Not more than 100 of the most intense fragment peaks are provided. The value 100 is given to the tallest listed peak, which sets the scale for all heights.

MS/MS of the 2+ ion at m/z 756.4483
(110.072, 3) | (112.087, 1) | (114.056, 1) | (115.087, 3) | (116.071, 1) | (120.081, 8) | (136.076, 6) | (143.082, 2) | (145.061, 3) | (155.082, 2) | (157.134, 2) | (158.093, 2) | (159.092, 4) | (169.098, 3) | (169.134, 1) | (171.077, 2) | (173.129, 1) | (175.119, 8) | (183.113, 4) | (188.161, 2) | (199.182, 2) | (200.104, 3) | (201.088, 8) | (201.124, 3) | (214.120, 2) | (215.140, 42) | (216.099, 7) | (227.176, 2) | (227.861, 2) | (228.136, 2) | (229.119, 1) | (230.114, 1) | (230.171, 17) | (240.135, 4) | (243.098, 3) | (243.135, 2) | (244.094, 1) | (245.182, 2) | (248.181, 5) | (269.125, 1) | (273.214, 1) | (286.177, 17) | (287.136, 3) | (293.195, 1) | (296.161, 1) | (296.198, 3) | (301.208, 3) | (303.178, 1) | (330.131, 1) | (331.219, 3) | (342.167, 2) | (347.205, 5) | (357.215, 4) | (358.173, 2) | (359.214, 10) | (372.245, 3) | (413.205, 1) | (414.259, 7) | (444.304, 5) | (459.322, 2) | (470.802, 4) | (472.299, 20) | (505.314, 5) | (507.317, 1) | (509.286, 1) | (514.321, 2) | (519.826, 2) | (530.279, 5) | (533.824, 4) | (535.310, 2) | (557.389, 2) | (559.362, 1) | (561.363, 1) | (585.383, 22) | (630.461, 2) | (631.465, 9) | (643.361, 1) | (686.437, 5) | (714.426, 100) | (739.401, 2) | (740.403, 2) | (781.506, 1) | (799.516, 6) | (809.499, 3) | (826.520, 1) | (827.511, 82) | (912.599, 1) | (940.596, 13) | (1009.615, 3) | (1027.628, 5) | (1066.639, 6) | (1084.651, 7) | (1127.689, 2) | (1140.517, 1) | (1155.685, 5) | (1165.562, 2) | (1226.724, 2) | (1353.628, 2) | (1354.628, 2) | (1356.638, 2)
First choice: (+229.16)-ELIEIISGAAALT(-18.01) (confidence 85%)
Mods: a TMT 6/10/11-plex tag on the N-terminus and dehydration on T13
Chemical formula: C66[13C]4H119N14[15N]O21
Error: +0.7 ppm
Matched intensity: 71%
Cleavages seen: 11 of 12
Species: Drosophila melanogaster
Assigned peaks:
  714.426 b4
  827.511 b5
  215.140 y2
  585.383 b3
  472.299 b2
  230.171 intact tag
  286.177 y3
  940.596 b6
  359.214 b1
  216.099 int. SGA
  1084.651 b8
  799.516 a5
  1066.639 b8-H2O
  1027.628 b7
  444.304 a2
  1155.685 b9
  357.215 y4
  183.113 int. IS-H2O
  809.499 b5-H2O
  287.136 int. SGAA
  145.061 int. SG
  200.104 int. GAA
  115.087 int. AA-CO
  331.219 a1
  201.124 int. IS
  1009.615 b7-H2O
  557.389 a3
  143.082 int. AA
  243.135 int. IE
  1226.724 b10
  1127.689 a9
  199.182 int. LI-CO
  227.176 int. LI
  214.120 int. AAA
  912.599 a6
  173.129 int. IS-CO

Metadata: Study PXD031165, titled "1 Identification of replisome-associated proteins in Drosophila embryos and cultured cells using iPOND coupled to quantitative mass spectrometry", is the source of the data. The material is from Drosophila melanogaster. Conditions of this sample: extract: iPOND streptavidin pull-down of EdU-labelled nascent chromatin; multiplexed conditions: EdU pulse and thymidine chase replicates. Proteolysis: trypsin. The data were collected using HCD fragmentation.